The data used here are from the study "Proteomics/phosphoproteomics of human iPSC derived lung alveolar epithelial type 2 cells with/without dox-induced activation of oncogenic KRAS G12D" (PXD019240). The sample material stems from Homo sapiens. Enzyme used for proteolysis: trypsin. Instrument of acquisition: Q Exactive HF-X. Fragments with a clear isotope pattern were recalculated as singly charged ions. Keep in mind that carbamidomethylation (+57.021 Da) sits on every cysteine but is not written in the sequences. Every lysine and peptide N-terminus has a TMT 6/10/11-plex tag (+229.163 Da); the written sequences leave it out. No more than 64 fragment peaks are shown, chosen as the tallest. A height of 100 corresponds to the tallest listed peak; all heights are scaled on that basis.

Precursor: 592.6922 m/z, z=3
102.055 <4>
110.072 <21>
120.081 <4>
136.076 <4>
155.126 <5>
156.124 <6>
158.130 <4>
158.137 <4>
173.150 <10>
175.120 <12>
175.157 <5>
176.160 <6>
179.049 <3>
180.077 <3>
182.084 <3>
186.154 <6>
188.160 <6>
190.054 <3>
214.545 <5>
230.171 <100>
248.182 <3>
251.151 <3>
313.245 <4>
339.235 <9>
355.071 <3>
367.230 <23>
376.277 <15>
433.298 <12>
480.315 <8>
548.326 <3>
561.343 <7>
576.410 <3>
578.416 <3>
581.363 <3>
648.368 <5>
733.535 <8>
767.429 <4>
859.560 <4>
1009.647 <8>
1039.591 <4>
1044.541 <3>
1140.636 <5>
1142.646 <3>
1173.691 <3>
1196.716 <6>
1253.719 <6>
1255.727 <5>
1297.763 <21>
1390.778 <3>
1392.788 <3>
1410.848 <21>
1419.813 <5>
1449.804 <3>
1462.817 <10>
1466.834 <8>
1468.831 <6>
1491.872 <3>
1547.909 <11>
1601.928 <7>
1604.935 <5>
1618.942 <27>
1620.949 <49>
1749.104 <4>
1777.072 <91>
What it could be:
1. HLTGEFEKK (99%)
Mods: only the fixed ones
Calculated mass: 1775.0550 Da
Share of listed intensity explained: 32%
Backbone bonds with an ion: 6 of 8
Protein match: GTP-binding nuclear protein Ran (RAN, P62826)
Residues: 30-38
Protein's organism: Homo sapiens
Observed mass: 1775.055 Da
Fragment assignments:
mz,ion
230.17,whole tag
367.23,b1
110.07,imm H
376.28,y1
339.24,a1
480.32,b2
733.54,y2
1009.65,y4
102.06,imm E
120.08,imm F
767.43,b5
581.36,b3